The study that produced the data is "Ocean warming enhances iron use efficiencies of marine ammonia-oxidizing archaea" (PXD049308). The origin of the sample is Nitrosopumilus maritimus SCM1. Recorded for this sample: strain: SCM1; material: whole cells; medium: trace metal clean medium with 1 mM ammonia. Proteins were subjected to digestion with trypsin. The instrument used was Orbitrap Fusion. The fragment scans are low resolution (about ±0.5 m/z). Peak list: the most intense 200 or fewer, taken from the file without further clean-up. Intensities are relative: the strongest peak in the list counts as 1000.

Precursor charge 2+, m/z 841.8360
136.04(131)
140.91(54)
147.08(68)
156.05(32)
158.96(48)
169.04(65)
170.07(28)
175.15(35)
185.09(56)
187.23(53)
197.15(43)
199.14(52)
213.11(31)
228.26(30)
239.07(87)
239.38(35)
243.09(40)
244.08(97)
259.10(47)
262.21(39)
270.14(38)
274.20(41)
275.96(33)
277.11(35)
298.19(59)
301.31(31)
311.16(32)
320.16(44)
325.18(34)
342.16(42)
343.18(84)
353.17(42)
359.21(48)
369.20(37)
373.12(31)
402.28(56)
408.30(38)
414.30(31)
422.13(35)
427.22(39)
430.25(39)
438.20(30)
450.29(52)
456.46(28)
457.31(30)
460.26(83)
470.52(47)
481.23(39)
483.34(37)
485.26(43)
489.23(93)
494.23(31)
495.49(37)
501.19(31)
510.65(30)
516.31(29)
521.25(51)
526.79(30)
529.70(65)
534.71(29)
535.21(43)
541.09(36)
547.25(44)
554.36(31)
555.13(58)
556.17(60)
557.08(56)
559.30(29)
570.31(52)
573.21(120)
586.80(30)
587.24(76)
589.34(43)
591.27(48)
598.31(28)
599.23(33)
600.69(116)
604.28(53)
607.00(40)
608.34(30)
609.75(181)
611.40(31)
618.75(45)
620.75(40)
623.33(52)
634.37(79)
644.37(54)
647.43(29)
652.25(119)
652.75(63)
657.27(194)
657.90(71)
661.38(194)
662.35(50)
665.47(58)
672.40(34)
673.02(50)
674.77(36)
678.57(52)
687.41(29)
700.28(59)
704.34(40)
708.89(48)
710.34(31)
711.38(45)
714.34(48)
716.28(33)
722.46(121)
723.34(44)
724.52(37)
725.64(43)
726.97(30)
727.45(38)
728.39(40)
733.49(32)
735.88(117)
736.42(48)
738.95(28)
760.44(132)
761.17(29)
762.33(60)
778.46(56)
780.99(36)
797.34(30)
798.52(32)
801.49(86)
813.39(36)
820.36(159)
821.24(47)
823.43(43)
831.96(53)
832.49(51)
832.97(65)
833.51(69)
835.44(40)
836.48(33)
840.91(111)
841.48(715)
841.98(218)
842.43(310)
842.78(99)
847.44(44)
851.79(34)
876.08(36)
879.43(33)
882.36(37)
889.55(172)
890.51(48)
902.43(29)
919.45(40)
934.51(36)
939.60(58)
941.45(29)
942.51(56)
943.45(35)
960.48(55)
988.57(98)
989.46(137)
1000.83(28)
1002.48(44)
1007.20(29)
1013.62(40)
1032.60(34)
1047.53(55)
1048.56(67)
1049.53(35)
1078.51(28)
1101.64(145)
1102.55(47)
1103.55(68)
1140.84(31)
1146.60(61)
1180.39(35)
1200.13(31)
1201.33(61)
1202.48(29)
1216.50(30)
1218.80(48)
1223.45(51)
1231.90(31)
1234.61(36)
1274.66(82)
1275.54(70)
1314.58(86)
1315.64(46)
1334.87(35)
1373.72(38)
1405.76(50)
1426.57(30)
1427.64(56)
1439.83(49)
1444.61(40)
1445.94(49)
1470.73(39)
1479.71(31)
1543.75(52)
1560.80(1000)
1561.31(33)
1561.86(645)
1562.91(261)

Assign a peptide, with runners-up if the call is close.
{"QDVC(+57.02)EC(+57.02)EHC(+57.02)LIYG": 0.99}

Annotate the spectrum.
136.04 [imm. Y] | 239.07 [y2] | 244.08 [b2] | 325.18 [b3-H2O] | 343.18 [b3] | 485.26 [b4-H2O] | 604.28 [a5] | 609.75 [b9++] | 762.33 [y6] | 1201.33 [b9-NH3] | 1202.48 [b9-NH3 13C] | 1314.58 [b10-NH3] | 1315.64 [b10-NH3 13C] | 1426.57 [b11-H2O] | 1444.61 [b11]

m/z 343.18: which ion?
Identity of m/z 343.18: b3 - the first 3 residues (QDV), charge 1+.

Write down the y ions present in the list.
y2 and y6.

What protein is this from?
Uncharacterized protein (Nmar_0574, A9A257), residues 45 to 57.

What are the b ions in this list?
b2, b3, b9 and b11.